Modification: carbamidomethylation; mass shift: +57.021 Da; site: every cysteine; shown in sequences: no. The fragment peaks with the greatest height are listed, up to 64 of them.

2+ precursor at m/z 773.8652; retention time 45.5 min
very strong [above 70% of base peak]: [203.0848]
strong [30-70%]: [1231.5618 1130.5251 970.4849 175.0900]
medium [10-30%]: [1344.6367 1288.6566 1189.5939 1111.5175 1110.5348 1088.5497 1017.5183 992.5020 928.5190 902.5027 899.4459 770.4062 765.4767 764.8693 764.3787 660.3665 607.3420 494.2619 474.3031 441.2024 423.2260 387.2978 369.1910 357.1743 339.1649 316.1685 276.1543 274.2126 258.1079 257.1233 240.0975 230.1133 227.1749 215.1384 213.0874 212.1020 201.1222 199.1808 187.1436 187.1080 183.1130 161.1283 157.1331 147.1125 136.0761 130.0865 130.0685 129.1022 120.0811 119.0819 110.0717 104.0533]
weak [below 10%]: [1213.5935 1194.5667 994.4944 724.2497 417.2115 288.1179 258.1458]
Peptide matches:
1. MALTCAEYLAFEK - 99%
Modified residues: only the fixed ones
Chemical formula: C69H107N15O21S2
Theoretical neutral mass: 1545.7207 Da
Intensity explained: 53%
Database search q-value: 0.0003
Order taken from the database: M1-A2
Ions assigned:
y1 +K: 147.11
y2 +E: 276.15
y3 +F: 423.23
y4 +A: 494.26
y5 +L: 607.34
y6 +Y: 770.41
y7 +E: 899.45
y8 +A: 970.48
y9 +C: 1130.53
y10 +T: 1231.56
y11 +L: 1344.64
b2 +MA: 203.08
b3 +L: 316.17
b4 +T: 417.21
y1-H2O: 129.10
y1-NH3: 130.09
y2-H2O: 258.15
a2: 175.09
p-H2O(2+): 764.87
int(LT-CO): 187.14
int(LT): 215.14
immonium M: 104.05
immonium F: 120.08
immonium Y: 136.08

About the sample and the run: Digestion was done with trypsin. MS instrument: Q Exactive HF | fragmentation: HCD.